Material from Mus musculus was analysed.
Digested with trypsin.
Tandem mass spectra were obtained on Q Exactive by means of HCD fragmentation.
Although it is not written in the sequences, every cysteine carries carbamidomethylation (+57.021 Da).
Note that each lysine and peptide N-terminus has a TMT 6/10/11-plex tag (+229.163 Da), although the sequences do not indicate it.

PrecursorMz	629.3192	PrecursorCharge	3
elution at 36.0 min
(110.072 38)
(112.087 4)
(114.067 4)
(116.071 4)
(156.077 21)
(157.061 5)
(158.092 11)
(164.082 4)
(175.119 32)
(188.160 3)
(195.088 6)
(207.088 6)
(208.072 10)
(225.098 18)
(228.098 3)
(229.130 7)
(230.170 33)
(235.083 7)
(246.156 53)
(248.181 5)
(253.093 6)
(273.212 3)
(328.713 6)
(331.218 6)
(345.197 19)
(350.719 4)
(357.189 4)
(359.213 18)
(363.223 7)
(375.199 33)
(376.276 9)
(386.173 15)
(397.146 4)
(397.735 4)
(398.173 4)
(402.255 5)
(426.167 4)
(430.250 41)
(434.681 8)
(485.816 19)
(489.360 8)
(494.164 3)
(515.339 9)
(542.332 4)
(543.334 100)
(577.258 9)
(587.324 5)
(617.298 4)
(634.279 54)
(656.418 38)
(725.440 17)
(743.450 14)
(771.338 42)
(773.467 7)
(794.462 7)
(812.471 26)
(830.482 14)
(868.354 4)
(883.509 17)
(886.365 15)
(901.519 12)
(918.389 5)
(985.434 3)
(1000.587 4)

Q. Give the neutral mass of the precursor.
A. 1884.936 Da [(m/z − 1.00728) × 3].

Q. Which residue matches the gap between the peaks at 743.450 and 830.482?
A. That is a gap of 87.032, so it matches serine (S) (residue mass 87.032).

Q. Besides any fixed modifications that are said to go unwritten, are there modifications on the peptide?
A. Nope.

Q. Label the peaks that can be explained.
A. 110.072 is H immonium, 112.087 is R-17 immonium, 158.092 is y1-17, 175.119 is y1, 195.088 is int(HG), 225.098 is int(DH-28), 229.130 is y2-17, 230.170 is tag ion, 246.156 is y2, 253.093 is int(DH), 331.218 is a1, 357.189 is y3-18, 359.213 is b1, 375.199 is y3, 386.173 is y7^2, 397.146 is int(DHGS), 402.255 is a2, 430.250 is b2, 434.681 is y8-18^2, 515.339 is a3, 543.334 is b3, 577.258 is y5, 634.279 is y6, 656.418 is b4, 725.440 is b5-18, 743.450 is b5, 771.338 is y7, 812.471 is b6-18, 830.482 is b6, 868.354 is y8-18, 883.509 is b7-18, 886.365 is y8, 901.519 is b7, 985.434 is y9, 1000.587 is b8

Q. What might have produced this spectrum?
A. EALLSSAVDHGSDEAR (99%)